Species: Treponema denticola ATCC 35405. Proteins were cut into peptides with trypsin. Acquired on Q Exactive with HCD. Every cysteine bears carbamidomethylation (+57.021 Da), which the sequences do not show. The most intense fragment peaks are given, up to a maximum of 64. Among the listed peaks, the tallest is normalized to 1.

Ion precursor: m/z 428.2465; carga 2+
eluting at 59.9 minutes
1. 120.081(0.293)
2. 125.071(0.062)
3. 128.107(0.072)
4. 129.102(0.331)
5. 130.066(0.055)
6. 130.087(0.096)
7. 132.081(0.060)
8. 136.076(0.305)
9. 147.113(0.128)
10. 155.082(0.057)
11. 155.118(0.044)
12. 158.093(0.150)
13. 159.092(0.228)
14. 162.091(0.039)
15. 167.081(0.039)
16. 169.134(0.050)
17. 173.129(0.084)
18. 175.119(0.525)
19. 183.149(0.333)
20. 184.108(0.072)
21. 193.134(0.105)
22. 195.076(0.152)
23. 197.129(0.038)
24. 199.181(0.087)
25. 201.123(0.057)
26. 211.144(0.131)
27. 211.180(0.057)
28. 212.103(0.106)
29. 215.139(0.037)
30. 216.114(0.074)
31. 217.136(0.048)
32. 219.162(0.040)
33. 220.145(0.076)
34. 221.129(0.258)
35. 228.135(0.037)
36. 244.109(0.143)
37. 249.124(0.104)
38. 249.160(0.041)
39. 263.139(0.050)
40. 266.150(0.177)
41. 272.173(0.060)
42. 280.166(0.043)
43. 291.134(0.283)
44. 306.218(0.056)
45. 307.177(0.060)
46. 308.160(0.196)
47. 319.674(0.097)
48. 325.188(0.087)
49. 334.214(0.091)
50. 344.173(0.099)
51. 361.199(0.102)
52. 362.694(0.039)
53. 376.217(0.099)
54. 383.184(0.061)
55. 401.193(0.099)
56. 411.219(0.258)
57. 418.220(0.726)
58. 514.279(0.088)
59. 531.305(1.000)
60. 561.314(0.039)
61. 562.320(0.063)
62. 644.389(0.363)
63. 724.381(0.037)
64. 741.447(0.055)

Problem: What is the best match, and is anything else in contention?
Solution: NPLLGWR
Confidence: 99%

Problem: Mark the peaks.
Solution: 175.119 -> y1 | 361.199 -> y2 | 418.220 -> y3 | 531.305 -> y4 | 644.389 -> y5 | 741.447 -> y6 | 212.103 -> b2 | 325.188 -> b3 | 158.093 -> y1-NH3 | 344.173 -> y2-NH3 | 401.193 -> y3-NH3 | 514.279 -> y4-NH3 | 195.076 -> b2-NH3 | 307.177 -> b3-H2O | 308.160 -> b3-NH3 | 184.108 -> a2 | 183.149 -> internal PL-CO | 211.144 -> internal PL | 216.114 -> internal GW-CO | 244.109 -> internal GW | 159.092 -> immonium W